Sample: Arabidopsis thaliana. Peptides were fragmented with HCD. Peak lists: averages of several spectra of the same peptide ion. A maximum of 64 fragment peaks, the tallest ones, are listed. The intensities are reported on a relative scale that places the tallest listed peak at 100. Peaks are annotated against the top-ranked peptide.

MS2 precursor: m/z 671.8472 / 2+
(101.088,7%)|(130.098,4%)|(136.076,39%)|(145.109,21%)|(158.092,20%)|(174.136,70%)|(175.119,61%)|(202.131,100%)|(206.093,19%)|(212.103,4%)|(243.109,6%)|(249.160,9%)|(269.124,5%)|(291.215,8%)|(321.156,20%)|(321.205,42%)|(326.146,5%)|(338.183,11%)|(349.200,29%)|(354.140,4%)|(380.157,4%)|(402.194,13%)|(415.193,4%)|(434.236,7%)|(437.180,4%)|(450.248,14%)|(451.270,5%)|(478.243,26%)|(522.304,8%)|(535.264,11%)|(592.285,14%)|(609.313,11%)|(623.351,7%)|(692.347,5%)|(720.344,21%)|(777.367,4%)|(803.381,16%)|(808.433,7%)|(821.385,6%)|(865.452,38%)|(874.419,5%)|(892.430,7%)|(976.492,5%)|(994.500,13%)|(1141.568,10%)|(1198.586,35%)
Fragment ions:
175.12  y1
338.18  y2
451.27  y3
522.30  y4
623.35  y5
808.43  y7
865.45  y8
994.50  y9
1141.57  y10
202.13  b1
349.20  b2
478.24  b3
535.26  b4
592.29  b5
720.34  b6
821.39  b7
892.43  b8
158.09  y1-NH3
321.16  y2-NH3
434.24  y3-NH3
976.49  y9-H2O
803.38  b7-H2O
874.42  b8-H2O
174.14  a1
321.21  a2
450.25  a3
692.35  a6
243.11  internal GGQ
136.08  immonium Y
145.11  whole tag
Best candidate: [iTRAQ4plex]-GFEGGQTALYR [firm, 99%]
Mods: an iTRAQ 4-plex tag on the N-terminus
Formula: C57[13C]3H91N16[15N]O18
Explained intensity: 82%
Protein match: Large ribosomal subunit protein uL15c (RPL15, P25873)
Location: 129-139
Order not shown by the fragments: none